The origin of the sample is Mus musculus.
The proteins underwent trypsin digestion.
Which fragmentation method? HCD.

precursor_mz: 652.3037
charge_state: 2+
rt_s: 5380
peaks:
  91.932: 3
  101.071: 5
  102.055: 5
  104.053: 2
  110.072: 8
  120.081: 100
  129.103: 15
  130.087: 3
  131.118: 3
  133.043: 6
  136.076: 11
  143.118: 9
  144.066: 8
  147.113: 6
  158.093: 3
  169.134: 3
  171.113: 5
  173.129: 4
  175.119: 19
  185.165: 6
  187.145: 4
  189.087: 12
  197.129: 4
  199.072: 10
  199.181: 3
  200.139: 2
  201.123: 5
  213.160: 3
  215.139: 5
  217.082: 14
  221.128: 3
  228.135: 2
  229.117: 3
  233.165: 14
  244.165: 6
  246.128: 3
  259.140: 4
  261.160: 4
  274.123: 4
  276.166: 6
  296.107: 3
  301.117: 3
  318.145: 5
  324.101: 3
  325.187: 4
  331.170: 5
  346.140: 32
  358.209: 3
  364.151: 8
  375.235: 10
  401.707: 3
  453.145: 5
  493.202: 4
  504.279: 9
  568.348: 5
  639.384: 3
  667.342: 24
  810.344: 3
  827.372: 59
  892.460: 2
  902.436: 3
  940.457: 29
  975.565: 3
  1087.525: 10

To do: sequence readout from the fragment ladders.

The precursor ion at m/z 652.3037 carries charge 2+, so its neutral mass is 1302.593 Da.

y ions, from the C-terminus, starting at water plus a proton (19.018):
y1 175.119: +156.101 = R
y2 276.166: +101.047 = T
y3 375.235: +99.069 = V
y4 504.279: +129.044 = E
y5 667.342: +163.063 = Y
y6 827.372: +160.030 = C(+57.02)
y7 940.457: +113.085 = L/I
y8 1087.525: +147.068 = F
Going from the last y ion to the whole peptide (MH+): 216.08 = a gap that could be D + T, or E + S

b series from the N-terminal end, starting value H+ (1.007):
b2 217.082: +216.075 = a gap that could be D + T, or E + S
b3 364.151: +147.069 = F

What the steps support is {216.075}FLC[Carbamidomethyl]YEVTR; they leave the rest open. Leu and Ile weigh the same, so both are written L.

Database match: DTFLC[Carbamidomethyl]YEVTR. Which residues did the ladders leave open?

216.075 = DT (calculated 216.075)
The peptide's calculated mass is 1302.591 Da.

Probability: 99%
Assignments:
  102.06 imm. E
  120.08 imm. F
  133.04 imm. C(cam)
  136.08 imm. Y
  158.09 y(1)-NH3
  173.13 internal VT-CO
  175.12 y(1)
  189.09 a(2)
  199.07 b(2)-H2O
  201.12 internal VT
  217.08 b(2)
  229.12 internal EV
  233.17 internal FL-CO
  246.13 internal LC[Carbamidomethyl]-CO
  259.14 y(2)-NH3
  261.16 internal FL
  274.12 internal LC[Carbamidomethyl]
  276.17 y(2)
  296.11 internal C[Carbamidomethyl]Y-CO
  324.10 internal C[Carbamidomethyl]Y
  346.14 b(3)-H2O
  358.21 y(3)-NH3
  364.15 b(3)
  375.24 y(3)
  453.15 internal C[Carbamidomethyl]YE
  504.28 y(4)
  667.34 y(5)
  810.34 y(6)-NH3
  827.37 y(6)
  940.46 y(7)
  1087.53 y(8)